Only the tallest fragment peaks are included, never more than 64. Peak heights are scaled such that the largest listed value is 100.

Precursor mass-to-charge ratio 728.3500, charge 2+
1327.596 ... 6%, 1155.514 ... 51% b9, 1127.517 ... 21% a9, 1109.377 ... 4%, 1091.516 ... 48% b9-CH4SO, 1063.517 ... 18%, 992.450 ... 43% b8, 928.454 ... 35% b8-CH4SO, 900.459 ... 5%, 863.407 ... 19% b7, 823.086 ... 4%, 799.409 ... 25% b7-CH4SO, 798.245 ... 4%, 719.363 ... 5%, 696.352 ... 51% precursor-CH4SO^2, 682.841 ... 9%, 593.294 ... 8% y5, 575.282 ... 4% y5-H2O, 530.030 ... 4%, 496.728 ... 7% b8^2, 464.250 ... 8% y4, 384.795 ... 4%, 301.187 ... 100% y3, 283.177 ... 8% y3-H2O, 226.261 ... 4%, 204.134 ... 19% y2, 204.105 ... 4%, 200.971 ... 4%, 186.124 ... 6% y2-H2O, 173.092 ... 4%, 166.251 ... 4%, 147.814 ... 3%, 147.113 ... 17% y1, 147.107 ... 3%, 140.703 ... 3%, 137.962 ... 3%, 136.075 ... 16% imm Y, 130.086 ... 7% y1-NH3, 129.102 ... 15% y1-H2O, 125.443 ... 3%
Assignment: M(ox)YARPIDEYPGK, 90%
PTMs: oxidation on M1; Molecular formula: C65H98N16O20S; Monoisotopic mass: 1454.6864 Da; Backbone bonds with an ion: 5 of 11; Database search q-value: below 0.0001; Protein match: Urocanate hydratase (hutU, A5FIN3); Position in protein: 84-95; Organism: Flavobacterium johnsoniae; Residues whose order the peaks leave open: M1-D7

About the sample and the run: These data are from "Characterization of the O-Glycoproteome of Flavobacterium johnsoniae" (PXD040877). Source species: Flavobacterium johnsoniae UW101. Sample details: strain: UW101; extract: SDS-PAGE gel bands, trypsin digest. Cleavage enzyme: trypsin. Instrument = Orbitrap Fusion Lumos.